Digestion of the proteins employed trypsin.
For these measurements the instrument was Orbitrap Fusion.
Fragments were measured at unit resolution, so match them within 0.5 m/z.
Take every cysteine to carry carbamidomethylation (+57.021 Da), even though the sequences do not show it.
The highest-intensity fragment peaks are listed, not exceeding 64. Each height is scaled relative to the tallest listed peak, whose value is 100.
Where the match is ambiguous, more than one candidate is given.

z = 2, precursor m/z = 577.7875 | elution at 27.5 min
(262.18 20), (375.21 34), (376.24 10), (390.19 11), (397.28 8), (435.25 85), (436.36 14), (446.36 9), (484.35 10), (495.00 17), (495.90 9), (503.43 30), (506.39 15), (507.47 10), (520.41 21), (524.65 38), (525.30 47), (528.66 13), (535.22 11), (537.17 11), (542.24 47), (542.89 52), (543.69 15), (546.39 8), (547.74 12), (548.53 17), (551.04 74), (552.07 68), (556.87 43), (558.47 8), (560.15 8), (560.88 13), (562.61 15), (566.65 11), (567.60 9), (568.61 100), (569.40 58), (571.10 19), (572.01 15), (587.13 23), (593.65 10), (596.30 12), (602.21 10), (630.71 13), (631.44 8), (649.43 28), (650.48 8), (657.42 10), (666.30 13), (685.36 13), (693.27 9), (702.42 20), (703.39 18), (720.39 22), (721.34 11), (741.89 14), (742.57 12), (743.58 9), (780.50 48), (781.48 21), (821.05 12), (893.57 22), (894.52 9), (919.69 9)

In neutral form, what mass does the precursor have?
By the relation M = (m/z − 1.00728) × 2, M is 1153.560 Da.

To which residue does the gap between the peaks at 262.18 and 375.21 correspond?
Gap 113.03: leucine or isoleucine (L/I), residue mass 113.08.

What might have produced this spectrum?
M(ox)NLMTIPYR
Confidence: confident

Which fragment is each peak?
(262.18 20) b2, (375.21 34) b3, (376.24 10) b3 isotope, (390.19 11) n/a, (397.28 8) n/a, (435.25 85) y3, (436.36 14) y3 isotope, (446.36 9) n/a, (484.35 10) n/a, (495.00 17) n/a, (495.90 9) n/a, (503.43 30) n/a, (506.39 15) n/a, (507.47 10) n/a, (520.41 21) n/a, (524.65 38) n/a, (525.30 47) n/a, (528.66 13) n/a, (535.22 11) n/a, (537.17 11) n/a, (542.24 47) n/a, (542.89 52) n/a, (543.69 15) n/a, (546.39 8) n/a, (547.74 12) n/a, (548.53 17) y4, (551.04 74) n/a, (552.07 68) n/a, (556.87 43) n/a, (558.47 8) n/a, (560.15 8) n/a, (560.88 13) n/a, (562.61 15) n/a, (566.65 11) n/a, (567.60 9) n/a, (568.61 100) precursor-H2O²⁺, (569.40 58) n/a, (571.10 19) n/a, (572.01 15) n/a, (587.13 23) n/a, (593.65 10) n/a, (596.30 12) n/a, (602.21 10) n/a, (630.71 13) n/a, (631.44 8) y5-H2O, (649.43 28) y5, (650.48 8) y5 isotope, (657.42 10) n/a, (666.30 13) n/a, (685.36 13) n/a, (693.27 9) n/a, (702.42 20) b6-H2O, (703.39 18) n/a, (720.39 22) b6, (721.34 11) b6 isotope, (741.89 14) n/a, (742.57 12) n/a, (743.58 9) n/a, (780.50 48) y6, (781.48 21) y6 isotope, (821.05 12) n/a, (893.57 22) y7, (894.52 9) y7 isotope, (919.69 9) n/a

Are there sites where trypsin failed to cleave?
Zero.

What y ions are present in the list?
y3, y4, y5, y6 and y7.

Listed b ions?
b2, b3 and b6.